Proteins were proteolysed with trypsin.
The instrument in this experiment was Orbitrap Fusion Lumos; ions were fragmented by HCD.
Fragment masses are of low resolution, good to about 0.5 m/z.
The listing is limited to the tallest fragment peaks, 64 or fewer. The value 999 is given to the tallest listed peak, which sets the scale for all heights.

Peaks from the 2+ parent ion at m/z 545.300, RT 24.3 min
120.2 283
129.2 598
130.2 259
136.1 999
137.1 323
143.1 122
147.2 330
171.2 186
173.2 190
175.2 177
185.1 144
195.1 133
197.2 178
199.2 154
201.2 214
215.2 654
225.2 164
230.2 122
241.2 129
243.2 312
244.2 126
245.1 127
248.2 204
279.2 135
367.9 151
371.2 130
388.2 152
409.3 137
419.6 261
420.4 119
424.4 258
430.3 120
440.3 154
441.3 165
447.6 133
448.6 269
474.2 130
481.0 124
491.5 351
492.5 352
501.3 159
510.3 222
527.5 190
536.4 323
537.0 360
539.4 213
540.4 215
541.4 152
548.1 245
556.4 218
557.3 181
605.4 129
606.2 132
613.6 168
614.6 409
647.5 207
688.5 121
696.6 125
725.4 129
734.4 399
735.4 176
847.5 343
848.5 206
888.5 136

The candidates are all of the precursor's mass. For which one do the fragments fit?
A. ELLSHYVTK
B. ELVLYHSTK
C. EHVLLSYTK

A. Matching the b and y ions to the spectrum gives 10 for A, 6 for B and 3 for C.

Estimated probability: 99%
Marked peaks: 147.2: y1, 248.2: y2, 510.3: y4, 647.5: y5, 734.4: y6, 367.9: y6²⁺, 847.5: y7, 424.4: y7²⁺, 481.0: y8²⁺, 243.2: b2, 129.2: y1-H2O, 230.2: y2-H2O, 225.2: b2-H2O, 725.4: b6-H2O, 215.2: a2, 536.4: parent-H2O²⁺, 136.1: imm(Y), 735.4: y6 M+1, 848.5: y7 M+1